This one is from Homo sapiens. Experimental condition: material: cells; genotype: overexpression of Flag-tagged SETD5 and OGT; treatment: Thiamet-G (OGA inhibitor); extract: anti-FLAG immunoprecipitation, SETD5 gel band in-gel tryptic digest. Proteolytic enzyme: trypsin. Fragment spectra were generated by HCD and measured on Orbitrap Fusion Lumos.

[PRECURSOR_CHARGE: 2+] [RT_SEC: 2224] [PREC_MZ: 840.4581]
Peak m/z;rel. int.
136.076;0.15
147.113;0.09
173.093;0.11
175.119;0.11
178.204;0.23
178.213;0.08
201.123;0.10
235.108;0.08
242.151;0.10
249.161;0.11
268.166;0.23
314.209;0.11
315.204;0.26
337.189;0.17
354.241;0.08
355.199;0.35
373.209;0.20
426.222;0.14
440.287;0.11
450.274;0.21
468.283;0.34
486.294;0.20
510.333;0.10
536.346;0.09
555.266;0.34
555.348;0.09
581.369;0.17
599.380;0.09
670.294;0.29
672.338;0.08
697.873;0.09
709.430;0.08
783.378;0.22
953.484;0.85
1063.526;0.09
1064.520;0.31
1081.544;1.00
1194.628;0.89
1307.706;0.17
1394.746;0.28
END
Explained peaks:
b2: 173.093
y1: 175.119
internal LS: 201.123
internal LQ: 242.151
b3-H2O: 268.166
internal LSL: 314.209
b4-H2O: 355.199
b4: 373.209
y3: 426.222
b5-H2O: 468.283
b5: 486.294
y4: 555.266
b6-H2O: 581.369
b6: 599.380
y5: 670.294
y12^2: 697.873
b7-H2O: 709.430
y6: 783.378
y8: 953.484
y9-H2O: 1063.526
y9-NH3: 1064.520
y9: 1081.544
y10: 1194.628
y11: 1307.706
y12: 1394.746
Best hit: ATLSLLQLGLDEHNR (prob. 0.99)
Mods: none; Formula: C72H122N22O24; Error: +0.8 ppm; Explained intensity: 78%; From protein: Centrosomal protein of 164 kDa (CEP164, Q9UPV0); Position in protein: 1440-1454; Taxon: Homo sapiens; Neutral mass: 1678.902 Da; Stretches of unproven order: A1-T2, L8-G9, H13-N14